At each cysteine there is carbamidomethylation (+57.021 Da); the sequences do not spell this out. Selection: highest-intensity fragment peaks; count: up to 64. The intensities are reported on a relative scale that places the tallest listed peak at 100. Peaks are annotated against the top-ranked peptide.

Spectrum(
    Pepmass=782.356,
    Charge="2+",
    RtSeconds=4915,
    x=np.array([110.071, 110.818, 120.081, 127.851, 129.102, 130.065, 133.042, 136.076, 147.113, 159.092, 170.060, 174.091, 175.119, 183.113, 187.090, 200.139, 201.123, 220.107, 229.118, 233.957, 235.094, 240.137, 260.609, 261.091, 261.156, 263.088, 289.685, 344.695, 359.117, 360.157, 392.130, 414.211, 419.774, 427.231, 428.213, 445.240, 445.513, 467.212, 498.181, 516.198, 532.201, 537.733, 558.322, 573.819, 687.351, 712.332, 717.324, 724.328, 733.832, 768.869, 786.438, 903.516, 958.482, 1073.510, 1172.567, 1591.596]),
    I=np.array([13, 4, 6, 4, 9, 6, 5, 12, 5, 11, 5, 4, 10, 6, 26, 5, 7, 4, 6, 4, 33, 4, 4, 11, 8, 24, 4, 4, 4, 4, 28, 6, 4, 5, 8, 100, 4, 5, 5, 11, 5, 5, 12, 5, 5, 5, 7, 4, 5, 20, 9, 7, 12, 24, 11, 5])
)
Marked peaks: 129.102 -> y1-H2O | 147.113 -> y1 | 201.123 -> int EV-CO | 229.118 -> int EV | 235.094 -> a2 | 261.091 -> int ME | 261.156 -> y2 | 263.088 -> b2 | 360.157 -> int MEV | 392.130 -> b3 | 427.231 -> y4-H2O | 428.213 -> y4-NH3 | 445.240 -> y4 | 558.322 -> y5 | 786.438 -> y7 | 958.482 -> y9 | 1073.510 -> y10
Plausible peptides:
  MMEVDGDVEIPSNK: very high
Matched intensity: 54%
Bond coverage: 9 of 13
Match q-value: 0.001
Taxon: Mus musculus
Cleavage: one end was not made by the enzyme
Residues the ladder does not order: G6-D7, V8-E9, P11-S12

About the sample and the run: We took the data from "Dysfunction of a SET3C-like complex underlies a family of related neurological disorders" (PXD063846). Derived from Mus musculus. Sample details: strain: Flp-In T-REx 293; material: cells; genotype: TBLR1 knockout; treatment: bait: wild-type TBLR1-mCherry. Proteolytic enzyme: trypsin. The fragmentation method was HCD.